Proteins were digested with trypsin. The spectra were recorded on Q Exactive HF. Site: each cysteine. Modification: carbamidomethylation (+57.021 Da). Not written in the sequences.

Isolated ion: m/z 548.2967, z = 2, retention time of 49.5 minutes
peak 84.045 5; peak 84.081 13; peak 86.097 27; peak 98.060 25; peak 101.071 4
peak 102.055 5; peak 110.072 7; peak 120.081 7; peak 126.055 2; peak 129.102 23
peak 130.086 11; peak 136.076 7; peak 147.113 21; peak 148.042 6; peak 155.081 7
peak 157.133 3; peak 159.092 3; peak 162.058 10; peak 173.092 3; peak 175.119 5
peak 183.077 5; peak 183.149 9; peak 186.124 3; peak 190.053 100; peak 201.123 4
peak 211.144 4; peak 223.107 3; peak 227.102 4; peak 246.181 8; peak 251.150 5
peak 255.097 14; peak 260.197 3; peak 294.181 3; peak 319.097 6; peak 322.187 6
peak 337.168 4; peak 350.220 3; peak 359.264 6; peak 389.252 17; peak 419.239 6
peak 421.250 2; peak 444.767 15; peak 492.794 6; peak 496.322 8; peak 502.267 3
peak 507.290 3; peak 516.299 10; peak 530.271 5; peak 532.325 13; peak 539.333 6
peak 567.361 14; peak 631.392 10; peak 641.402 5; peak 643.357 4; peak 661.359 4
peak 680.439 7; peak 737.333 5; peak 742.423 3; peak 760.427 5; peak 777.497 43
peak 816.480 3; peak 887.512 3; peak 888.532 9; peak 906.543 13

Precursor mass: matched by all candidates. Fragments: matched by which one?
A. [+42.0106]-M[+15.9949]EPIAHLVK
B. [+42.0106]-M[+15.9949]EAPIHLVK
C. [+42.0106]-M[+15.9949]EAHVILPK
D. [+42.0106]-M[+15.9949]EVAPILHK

A, i.e. [+42.0106]-M[+15.9949]EPIAHLVK. b and y ions matched to peaks: 12 for A, 10 for B, 6 for C and 6 for D.

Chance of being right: 99%
Marked peaks: immonium E-18 at 84.045, immonium K-17 at 84.081, immonium L/I at 86.097, immonium E at 102.055, immonium H at 110.072, y1-18 at 129.102, y1-17 at 130.086, y1 at 147.113, a1 at 162.058, internal PI-28 at 183.149, b1 at 190.053, internal PI at 211.144, internal EP at 227.102, y2 at 246.181, internal HL at 251.150, b2-64 at 255.097, b2 at 319.097, internal IAH at 322.187, internal HLV at 350.220, y3 at 359.264, y7^2 at 389.252, internal PIAH at 419.239, y8-18^2 at 444.767, y4 at 496.322, p-64^2 at 516.299, internal PIAHL at 532.325, y5 at 567.361, internal PIAHLV at 631.392, y6 at 680.439, b6 at 737.333, y7 at 777.497, y8-18 at 888.532, y8 at 906.543